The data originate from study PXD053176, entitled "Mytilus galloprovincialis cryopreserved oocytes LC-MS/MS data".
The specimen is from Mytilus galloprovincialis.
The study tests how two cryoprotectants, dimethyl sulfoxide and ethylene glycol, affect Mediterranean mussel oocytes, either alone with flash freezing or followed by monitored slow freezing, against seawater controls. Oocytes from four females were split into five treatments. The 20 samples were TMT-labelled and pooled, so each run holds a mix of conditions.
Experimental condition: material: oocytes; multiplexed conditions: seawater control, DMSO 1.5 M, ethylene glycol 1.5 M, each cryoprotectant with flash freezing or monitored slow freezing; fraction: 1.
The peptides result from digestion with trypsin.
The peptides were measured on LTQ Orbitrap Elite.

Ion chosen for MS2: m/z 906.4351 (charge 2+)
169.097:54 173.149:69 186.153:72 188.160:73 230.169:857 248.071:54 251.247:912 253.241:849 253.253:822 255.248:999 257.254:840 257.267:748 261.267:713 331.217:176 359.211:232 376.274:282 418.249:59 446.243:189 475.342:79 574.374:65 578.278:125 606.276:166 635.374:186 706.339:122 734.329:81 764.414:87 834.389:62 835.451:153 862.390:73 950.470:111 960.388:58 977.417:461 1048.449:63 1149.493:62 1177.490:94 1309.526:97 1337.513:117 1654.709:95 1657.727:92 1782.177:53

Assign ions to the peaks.
376.274  y1 +K[TMT6plex]
475.342  y2 +V
635.374  y3 +C[Carbamidomethyl]
764.414  y4 +E
835.451  y5 +A
950.470  y6 +N[Deamidated]
359.211  b1 +[TMT6plex]-E
446.243  b2 +S
606.276  b3 +C[Carbamidomethyl]
734.329  b4 +Q
862.390  b5 +Q
977.417  b6 +N[Deamidated]
1048.449  b7 +A
1177.490  b8 +E
1337.513  b9 +C[Carbamidomethyl]
960.388  b6-NH3
331.217  a1
418.249  a2
578.278  a3
706.339  a4
834.389  a5
1149.493  a8
1309.526  a9
230.169  tag ion

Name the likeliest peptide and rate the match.
[TMT6plex]-ESC[Carbamidomethyl]QQN[Deamidated]AEC[Carbamidomethyl]VK[TMT6plex] - secure

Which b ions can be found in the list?
b1, b2, b3, b4, b5, b6, b7, b8 and b9.

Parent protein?
Cytochrome b-c1 complex subunit 6 (MGAL_10B044473, A0A8B6F031), residues 38 to 48.